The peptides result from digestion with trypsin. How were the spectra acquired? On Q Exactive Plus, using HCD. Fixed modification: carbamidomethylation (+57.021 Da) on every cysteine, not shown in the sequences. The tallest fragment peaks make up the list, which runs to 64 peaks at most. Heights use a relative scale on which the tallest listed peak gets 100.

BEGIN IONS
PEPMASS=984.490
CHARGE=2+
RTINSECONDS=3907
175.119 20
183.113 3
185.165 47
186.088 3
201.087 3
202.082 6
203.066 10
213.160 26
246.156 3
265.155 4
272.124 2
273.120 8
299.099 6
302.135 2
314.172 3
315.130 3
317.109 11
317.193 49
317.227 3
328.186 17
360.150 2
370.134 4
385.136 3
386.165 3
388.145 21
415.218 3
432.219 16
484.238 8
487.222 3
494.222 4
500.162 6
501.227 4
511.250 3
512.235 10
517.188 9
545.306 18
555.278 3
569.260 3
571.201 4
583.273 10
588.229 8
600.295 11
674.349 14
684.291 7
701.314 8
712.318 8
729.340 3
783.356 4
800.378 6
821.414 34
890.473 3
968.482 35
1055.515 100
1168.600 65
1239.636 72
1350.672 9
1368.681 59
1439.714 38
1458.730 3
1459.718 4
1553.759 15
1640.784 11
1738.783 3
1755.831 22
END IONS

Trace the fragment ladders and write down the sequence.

Precursor neutral mass is 1966.965 Da (m/z 984.490, charge state 2+).

Here is the y series, read from the C-terminus and starting from water plus a proton (19.018):
y1 175.119: +156.101 = R
y2 246.156: +71.037 = A
y3 317.193: +71.037 = A
y4 432.219: +115.026 = D
y5 545.306: +113.087 = L/I
y6 674.349: +129.043 = E
y7 821.414: +147.065 = F
y8 968.482: +147.068 = F
y9 1055.515: +87.033 = S
y10 1168.600: +113.085 = L/I
y11 1239.636: +71.036 = A
y12 1368.681: +129.045 = E
y13 1439.714: +71.033 = A
y14 1553.759: +114.045 = N
y15 1640.784: +87.025 = S
Remainder from the last y ion to MH+: 327.19 = a gap, left open

b ions: N-terminus first, starting mass one proton (1.007):
b2 213.160: +212.153 = possibly L/I + V (order not shown)
b3 328.186: +115.026 = D
b4 415.218: +87.032 = S
b6 600.295: +185.077 = possibly A + N, or G + Q (order not shown)
b7 729.340: +129.045 = E
b8 800.378: +71.038 = A

These singly charged ions give only part of the sequence: <212.153>DSNAEALSFFELDAAR. L = Leu or Ile.

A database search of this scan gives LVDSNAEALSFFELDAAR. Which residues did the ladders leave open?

212.153 Da is LV, whose residues add up to 212.152.
Peptide mass: 1966.964 Da (calculated).

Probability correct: 99%
Fragment annotation:
175.12	y1
185.17	a2
186.09	internal NA
201.09	internal AE
202.08	internal SN
203.07	internal DS
213.16	b2
246.16	y2
272.12	internal AEA
273.12	internal SNA
299.10	internal DSN-H2O
302.14	internal VDS
314.17	internal EAL
315.13	internal NAE
317.11	internal DSN
317.19	y3
328.19	b3
386.17	internal NAEA
388.15	internal DSNA
415.22	b4
432.22	y4
511.25	b5-H2O
512.24	b5-NH3
545.31	y5
583.27	b6-NH3
600.30	b6
674.35	y6
712.32	b7-NH3
729.34	b7
783.36	b8-NH3
800.38	b8
821.41	y7
968.48	y8
1055.52	y9
1168.60	y10
1239.64	y11
1350.67	y12-H2O
1368.68	y12
1439.71	y13
1553.76	y14
1640.78	y15
1738.78	y16-NH3
1755.83	y16